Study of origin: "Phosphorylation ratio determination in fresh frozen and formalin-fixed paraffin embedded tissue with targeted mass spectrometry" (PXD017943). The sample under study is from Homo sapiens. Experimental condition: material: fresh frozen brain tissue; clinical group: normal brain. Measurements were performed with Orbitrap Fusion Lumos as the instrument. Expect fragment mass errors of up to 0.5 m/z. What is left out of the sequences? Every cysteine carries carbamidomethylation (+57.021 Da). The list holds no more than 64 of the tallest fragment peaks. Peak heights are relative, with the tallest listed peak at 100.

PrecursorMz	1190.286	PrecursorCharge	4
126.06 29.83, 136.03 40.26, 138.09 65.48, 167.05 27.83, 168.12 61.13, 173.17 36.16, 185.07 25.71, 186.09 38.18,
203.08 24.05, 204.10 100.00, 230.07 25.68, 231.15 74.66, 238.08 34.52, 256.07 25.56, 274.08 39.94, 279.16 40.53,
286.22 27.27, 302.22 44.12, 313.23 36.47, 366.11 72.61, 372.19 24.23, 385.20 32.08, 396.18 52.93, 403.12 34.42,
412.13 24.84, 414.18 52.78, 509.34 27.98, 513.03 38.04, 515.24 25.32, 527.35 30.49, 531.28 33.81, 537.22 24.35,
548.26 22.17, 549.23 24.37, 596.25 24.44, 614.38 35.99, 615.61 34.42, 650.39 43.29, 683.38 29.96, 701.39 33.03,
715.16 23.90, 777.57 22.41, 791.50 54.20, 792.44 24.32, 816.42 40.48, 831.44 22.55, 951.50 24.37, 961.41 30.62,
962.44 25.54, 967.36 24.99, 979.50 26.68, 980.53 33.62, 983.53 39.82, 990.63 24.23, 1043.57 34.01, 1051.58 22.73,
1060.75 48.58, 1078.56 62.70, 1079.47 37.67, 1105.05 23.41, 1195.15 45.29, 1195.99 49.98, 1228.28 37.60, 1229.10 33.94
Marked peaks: none
Sequences that fit: unidentified
Neutral mass: 4757.115 Da